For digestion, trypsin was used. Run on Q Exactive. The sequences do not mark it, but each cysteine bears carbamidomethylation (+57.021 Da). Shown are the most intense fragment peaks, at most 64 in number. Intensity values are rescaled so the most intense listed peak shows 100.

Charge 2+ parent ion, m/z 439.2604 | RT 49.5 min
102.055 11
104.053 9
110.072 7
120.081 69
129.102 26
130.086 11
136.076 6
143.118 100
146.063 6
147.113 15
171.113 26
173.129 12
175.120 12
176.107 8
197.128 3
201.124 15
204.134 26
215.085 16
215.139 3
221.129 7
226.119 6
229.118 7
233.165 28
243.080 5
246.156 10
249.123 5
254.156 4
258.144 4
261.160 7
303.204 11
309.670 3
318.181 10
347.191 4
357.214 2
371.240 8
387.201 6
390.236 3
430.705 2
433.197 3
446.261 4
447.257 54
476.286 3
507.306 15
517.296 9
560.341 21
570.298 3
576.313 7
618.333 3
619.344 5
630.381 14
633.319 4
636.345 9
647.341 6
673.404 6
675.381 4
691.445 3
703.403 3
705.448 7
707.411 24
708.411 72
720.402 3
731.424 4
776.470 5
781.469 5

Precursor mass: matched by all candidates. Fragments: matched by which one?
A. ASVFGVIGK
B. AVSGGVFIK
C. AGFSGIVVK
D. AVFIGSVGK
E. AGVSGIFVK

AVFIGSVGK, choice D. Ion types: b and y; matched: 3 for A, 5 for B, 1 for C, 9 for D and 1 for E.

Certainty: 0.99
Fragment assignments:
- Imm-F, 120.081
- y1-18, 129.102
- y1-17, 130.086
- a2, 143.118
- y1, 147.113
- b2, 171.113
- y2, 204.134
- internal FI-28, 233.165
- internal IGS, 258.144
- internal FI, 261.160
- y3, 303.204
- b3, 318.181
- internal IGSV, 357.214
- y4, 390.236
- y5, 447.257
- y6, 560.341
- y7, 707.411